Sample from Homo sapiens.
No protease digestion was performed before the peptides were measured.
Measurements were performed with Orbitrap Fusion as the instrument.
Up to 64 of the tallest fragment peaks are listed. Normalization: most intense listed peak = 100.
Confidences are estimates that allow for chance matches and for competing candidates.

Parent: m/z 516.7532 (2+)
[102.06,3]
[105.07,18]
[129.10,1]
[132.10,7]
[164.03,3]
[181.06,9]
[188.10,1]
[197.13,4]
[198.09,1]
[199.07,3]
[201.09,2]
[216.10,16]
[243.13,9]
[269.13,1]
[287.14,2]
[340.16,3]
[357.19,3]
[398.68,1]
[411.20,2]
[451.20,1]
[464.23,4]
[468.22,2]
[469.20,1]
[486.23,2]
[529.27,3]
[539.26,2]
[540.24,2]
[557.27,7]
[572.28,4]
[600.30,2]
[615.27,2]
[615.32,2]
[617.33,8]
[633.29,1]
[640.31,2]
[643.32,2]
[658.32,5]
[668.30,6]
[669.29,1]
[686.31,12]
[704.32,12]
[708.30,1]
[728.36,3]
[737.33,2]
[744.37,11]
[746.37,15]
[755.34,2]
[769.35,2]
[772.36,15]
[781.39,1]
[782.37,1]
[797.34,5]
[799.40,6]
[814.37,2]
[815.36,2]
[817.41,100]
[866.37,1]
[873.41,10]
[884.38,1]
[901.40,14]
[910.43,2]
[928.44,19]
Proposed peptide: SQAERAEEL 99%
Mods: none
Calculated monoisotopic mass: 1031.4884 Da
Mass error: +3.4 ppm
Explained intensity: 69%
Order not shown by the fragments: S1-Q2
Assigned peaks:
132.10,y1
617.33,y5
746.37,y6
817.41,y7
216.10,b2
287.14,b3
572.28,b5
643.32,b6
772.36,b7
901.40,b8
243.13,y2-H2O
600.30,y5-NH3
728.36,y6-H2O
799.40,y7-H2O
928.44,y8-NH3
464.23,y8-H2O++
198.09,b2-H2O
199.07,b2-NH3
269.13,b3-H2O
755.34,b7-NH3
884.38,b8-NH3
188.10,a2
615.32,a6
744.37,a7
873.41,a8
201.09,int. AE
357.19,int. AER
486.23,int. ERAE
102.06,immonium E